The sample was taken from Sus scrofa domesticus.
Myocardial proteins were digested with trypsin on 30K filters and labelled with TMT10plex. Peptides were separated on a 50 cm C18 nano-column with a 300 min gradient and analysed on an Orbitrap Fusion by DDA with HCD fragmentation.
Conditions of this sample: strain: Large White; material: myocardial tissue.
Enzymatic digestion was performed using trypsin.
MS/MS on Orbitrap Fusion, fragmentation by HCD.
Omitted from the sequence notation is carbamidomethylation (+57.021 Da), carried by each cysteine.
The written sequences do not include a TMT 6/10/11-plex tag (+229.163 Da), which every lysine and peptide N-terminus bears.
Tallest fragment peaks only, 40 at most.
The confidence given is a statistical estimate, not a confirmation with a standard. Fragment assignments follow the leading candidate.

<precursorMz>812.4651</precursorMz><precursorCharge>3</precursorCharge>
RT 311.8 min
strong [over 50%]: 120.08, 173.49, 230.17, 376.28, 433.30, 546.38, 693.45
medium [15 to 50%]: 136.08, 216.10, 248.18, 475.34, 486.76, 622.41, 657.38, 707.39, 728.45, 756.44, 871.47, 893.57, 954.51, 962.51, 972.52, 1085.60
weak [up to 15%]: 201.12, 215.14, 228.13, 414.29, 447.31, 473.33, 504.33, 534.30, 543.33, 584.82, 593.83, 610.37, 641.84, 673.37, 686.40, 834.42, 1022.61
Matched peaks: y1 (376.28) | y2 (433.30) | y3 (546.38) | y4 (693.45) | y6 (893.57) | y7 (1022.61) | b2 (414.29) | b3 (543.33) | b4 (657.38) | b5 (756.44) | b6 (871.47) | b7 (972.52) | b8 (1085.60) | b7-H2O (954.51) | a5 (728.45) | internal-SL (201.12) | internal-TL (215.14) | internal-TN (216.10) | internal-NL (228.13) | F immonium (120.08) | intact tag (230.17)
Match: AIENVDTLTNLESLFLGK
Certainty: 99%
Alternatives: none found
Elemental formula: C104[13C]8H185N23[15N]2O34 | Precursor error: +0.4 ppm | Intensity explained: 67% | Cleavages seen: 13 of 17 | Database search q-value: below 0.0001 | Measured neutral mass: 2434.373 Da | Order not fixed by the main ion series: A1-I2, T9-L11, S13-L14